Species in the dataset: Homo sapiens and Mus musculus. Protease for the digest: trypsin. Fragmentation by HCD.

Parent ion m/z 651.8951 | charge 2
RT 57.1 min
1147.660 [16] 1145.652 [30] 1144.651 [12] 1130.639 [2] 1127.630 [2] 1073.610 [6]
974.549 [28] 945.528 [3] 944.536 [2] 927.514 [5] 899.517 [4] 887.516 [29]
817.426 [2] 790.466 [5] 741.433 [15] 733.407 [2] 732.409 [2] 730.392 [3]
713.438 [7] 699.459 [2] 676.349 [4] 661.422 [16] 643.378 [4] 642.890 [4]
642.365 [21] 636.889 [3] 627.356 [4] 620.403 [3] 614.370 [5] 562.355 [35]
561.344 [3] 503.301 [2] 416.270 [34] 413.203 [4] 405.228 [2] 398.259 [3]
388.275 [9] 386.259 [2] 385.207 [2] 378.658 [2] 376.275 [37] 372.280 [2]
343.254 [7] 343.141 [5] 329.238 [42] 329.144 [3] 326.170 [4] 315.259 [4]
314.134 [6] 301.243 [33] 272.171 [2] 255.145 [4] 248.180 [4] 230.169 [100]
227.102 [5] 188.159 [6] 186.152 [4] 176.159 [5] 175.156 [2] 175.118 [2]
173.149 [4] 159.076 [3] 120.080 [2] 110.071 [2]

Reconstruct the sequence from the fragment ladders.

With a charge of 2+, the precursor at m/z 651.8951 amounts to 1301.776 Da as a neutral molecule.

Series: y; read from: C-terminus; start: water plus a proton (19.018):
y1 376.275: +357.257 = K(+229.16)
y2 562.355: +186.080 = W
y3 661.422: +99.067 = V
y4 790.466: +129.044 = E
y5 887.516: +97.050 = P
y6 974.549: +87.033 = S
Interval from the last y ion to the full peptide (MH+): 328.23 = V with the terminal +229.16

b ions, from the N-terminus, starting at a proton (1.007):
b1 329.238: +328.231 = V with the terminal +229.16
b2 416.270: +87.032 = S
b4 642.365: +226.095 = perhaps E + P (order unknown)
b5 741.433: +99.068 = V
b6 927.514: +186.081 = W
Step from the final b ion to the whole peptide (MH+ - H2O): 357.26 = K(+229.16)

[TMT6plex]-VSPEVWK[TMT6plex] matches; calculated mass 1301.775 Da.

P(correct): 0.99
Interpreted peaks:
| m/z | ion |
|---|---|
| 230.169 | cleaved tag |
| 329.238 | b1 |
| 376.275 | y1 |
| 562.355 | y2 |
| 416.270 | b2 |
| 301.243 | a1 |
| 887.516 | y5 |
| 974.549 | y6 |
| 642.365 | b4 |
| 661.422 | y3 |
| 741.433 | b5 |
| 388.275 | a2 |
| 713.438 | a5 |
| 314.134 | int SPE |
| 927.514 | b6 |
| 614.370 | a4 |
| 227.102 | int PE |
| 790.466 | y4 |
| 326.170 | int PEV |
| 642.890 | precursor-H2O++ |
| 643.378 | precursor-NH3++ |
| 413.203 | int SPEV |
| 899.517 | a6 |
| 398.259 | b2-H2O |